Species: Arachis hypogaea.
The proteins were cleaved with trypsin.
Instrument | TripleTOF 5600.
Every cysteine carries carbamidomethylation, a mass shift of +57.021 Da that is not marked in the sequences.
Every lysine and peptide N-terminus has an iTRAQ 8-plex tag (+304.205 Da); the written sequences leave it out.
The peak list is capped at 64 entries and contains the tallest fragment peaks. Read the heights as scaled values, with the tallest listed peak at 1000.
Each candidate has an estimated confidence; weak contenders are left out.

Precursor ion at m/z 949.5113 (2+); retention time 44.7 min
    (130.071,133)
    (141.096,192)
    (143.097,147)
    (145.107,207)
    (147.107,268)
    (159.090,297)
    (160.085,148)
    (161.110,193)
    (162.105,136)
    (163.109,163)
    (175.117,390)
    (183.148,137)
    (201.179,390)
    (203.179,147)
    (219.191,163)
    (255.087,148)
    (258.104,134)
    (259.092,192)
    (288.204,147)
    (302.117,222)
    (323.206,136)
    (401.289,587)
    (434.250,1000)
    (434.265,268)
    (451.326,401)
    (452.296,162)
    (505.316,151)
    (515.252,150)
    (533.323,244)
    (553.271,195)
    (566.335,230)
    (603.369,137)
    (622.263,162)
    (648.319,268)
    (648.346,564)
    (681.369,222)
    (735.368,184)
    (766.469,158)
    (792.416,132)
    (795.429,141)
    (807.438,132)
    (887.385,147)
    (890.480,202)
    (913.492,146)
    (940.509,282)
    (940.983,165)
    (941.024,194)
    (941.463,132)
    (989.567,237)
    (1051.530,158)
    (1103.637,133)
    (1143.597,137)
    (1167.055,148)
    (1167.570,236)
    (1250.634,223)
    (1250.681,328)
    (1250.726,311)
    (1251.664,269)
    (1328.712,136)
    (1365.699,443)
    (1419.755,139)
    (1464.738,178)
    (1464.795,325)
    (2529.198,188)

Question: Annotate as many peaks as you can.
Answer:
  175.117 y1 +R
  288.204 y2 +L
  401.289 y3 +I
  989.567 y9
  1250.681 y11 +FN
  1365.699 y12 +D
  1464.795 y13 +V
  434.250 b1 +E
  533.323 b2 +V
  648.346 b3 +D
  795.429 b4 +F
  940.509 precursor-H2O^2
  940.983 precursor-NH3^2

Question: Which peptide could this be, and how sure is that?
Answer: EVDFNTATLSDILR, near certain, 99%

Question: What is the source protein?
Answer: DEK-C domain-containing protein (Ahy_B08g089021, A0A444XWG3), residues 534 to 547; the same sequence is also encoded elsewhere (other genes: 1).

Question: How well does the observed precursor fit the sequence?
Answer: Theory gives m/z 949.5123; the error is then -1.0 ppm.

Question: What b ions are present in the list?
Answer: b1, b2, b3 and b4.

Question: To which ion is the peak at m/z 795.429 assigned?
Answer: For m/z 795.429, the assignment is b4: the first 4 residues (EVDF), charge 1+.